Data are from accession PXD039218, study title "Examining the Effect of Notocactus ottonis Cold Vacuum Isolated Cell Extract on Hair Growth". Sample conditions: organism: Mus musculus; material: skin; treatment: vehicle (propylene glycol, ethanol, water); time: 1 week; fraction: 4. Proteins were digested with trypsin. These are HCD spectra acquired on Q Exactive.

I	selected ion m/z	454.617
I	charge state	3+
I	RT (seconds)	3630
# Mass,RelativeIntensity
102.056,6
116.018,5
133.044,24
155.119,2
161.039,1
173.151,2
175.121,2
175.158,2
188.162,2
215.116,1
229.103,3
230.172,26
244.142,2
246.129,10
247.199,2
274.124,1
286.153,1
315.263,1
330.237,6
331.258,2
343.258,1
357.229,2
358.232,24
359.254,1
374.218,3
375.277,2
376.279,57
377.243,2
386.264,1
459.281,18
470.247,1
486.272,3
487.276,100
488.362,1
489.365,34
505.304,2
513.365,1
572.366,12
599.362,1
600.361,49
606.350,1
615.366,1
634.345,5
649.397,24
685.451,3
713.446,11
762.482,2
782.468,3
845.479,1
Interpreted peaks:
mz,ion
376.279,y1
489.365,y2
649.397,y3
762.482,y4
358.232,b1
487.276,b2
600.361,b3
713.446,b4
359.254,y1-NH3
470.247,b2-NH3
330.237,a1
459.281,a2
572.366,a3
685.451,a4
246.129,int(LC[+57.0215]-CO)
274.124,int(LC[+57.0215])
102.056,Imm-E
133.044,Imm-C(cam)
230.172,tag ion
First choice: [+229.1629]-QELLC[+57.0215]LK[+229.1629]
Estimated probability: 99%
Chemical formula: C55[13C]8H110N12[15N]2O16S | Matched intensity: 88% | Bonds covered: 6 of 6 | Source protein: Keratin, type I cuticular Ha3-II (Krt33b, Q61897) | Residues: 185-191